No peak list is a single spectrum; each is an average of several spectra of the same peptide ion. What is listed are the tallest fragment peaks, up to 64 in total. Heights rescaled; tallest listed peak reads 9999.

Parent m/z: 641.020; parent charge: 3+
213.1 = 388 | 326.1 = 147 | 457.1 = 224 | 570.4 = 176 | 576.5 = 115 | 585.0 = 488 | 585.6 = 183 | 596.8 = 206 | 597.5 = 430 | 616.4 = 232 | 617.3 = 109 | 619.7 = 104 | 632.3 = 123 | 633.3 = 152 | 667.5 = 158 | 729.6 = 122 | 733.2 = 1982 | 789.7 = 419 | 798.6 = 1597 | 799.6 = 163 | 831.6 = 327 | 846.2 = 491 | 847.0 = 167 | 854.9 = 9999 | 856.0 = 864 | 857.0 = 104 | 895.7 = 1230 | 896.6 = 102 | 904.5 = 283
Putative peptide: IVLMPVHTDADIDKIQL (secure, 99%)
Modifications: none | Chemical formula: C86H145N21O26S | Bond coverage: 7 of 16 | Source protein: Vitellogenin-2 (VTG2, P02845) | Protein's organism: Gallus gallus | Residues the ladder does not order: P5-D11, D13-I15, Q16-L17
Assigned peaks:
213.1 = 388 <b2> | 326.1 = 147 <?> | 457.1 = 224 <b4> | 570.4 = 176 <?> | 576.5 = 115 <?> | 585.0 = 488 <?> | 585.6 = 183 <?> | 596.8 = 206 <b11 2+> | 597.5 = 430 <?> | 616.4 = 232 <y5> | 617.3 = 109 <y5 iso1> | 619.7 = 104 <?> | 632.3 = 123 <?> | 633.3 = 152 <?> | 667.5 = 158 <?> | 729.6 = 122 <?> | 733.2 = 1982 <y13 2+> | 789.7 = 419 <?> | 798.6 = 1597 <y14 2+> | 799.6 = 163 <?> | 831.6 = 327 <b15 2+> | 846.2 = 491 <?> | 847.0 = 167 <?> | 854.9 = 9999 <y15 2+> | 856.0 = 864 <?> | 857.0 = 104 <?> | 895.7 = 1230 <b16 2+ or y16-H2O 2+> | 896.6 = 102 <?> | 904.5 = 283 <y16 2+>

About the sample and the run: Taxonomy: Gallus gallus. Fragmentation mode: CID. Low-resolution MS/MS; allow 0.5 m/z on fragment masses.